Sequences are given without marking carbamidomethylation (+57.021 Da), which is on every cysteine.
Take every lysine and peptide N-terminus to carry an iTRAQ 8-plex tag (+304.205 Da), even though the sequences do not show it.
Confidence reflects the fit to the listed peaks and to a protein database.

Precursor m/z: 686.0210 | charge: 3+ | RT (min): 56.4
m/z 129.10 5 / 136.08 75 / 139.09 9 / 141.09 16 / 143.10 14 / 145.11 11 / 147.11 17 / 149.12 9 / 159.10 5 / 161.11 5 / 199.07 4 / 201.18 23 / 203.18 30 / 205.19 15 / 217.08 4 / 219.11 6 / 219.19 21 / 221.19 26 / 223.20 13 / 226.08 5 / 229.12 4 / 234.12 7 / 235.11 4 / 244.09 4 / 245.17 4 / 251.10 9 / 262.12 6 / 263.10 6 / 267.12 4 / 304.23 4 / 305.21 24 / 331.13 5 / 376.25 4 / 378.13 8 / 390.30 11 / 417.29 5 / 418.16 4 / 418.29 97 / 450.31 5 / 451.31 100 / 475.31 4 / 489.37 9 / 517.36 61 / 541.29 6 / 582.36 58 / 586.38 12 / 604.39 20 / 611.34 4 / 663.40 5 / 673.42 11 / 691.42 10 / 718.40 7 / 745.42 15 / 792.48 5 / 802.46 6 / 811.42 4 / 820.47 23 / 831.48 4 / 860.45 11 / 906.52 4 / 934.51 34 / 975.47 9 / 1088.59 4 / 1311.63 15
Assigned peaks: {"y(1)": 451.31, "y(2)": 582.36, "y(3)": 745.42, "y(4)": 860.45, "y(5)": 975.47, "b(1)": 418.29, "b(2)": 517.36, "b(3)": 604.39, "b(4)": 691.42, "b(5)": 820.47, "b(6)": 934.51, "b(9)": 1311.63, "b(3)-H2O": 586.38, "b(4)-H2O": 673.42, "b(5)-H2O": 802.46, "a(1)": 390.30, "a(2)": 489.37, "a(5)": 792.48, "a(6)": 906.52, "int SE-H2O": 199.07, "int SE": 217.08, "int EN-H2O": 226.08, "int NF-CO": 234.12, "int FD-CO": 235.11, "int EN": 244.09, "int NF": 262.12, "int FD": 263.10, "int FDD": 378.13, "Imm-Y": 136.08}
Top candidate: LVSSENFDDYMK
Confidence in the match: very high
Mods: only the fixed ones
Molecular formula: C77[13C]14H142N20[15N]2O29S
Mass error: -1.6 ppm
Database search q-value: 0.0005
Order not shown by the fragments: none

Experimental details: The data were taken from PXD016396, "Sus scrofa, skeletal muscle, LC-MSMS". The sample under study is from Sus scrofa domesticus. Experimental condition: run type: fraction series; strain: Duroc x Landrace x Large White crossbred; material: longissimus dorsi skeletal muscle; multiplexed diets: control (1.31% lysine), lysine deficiency (0.83% lysine), lysine rescue, pooled reference; fraction: 10. The proteins were cleaved with trypsin. Instrument and fragmentation method: Orbitrap Fusion, HCD.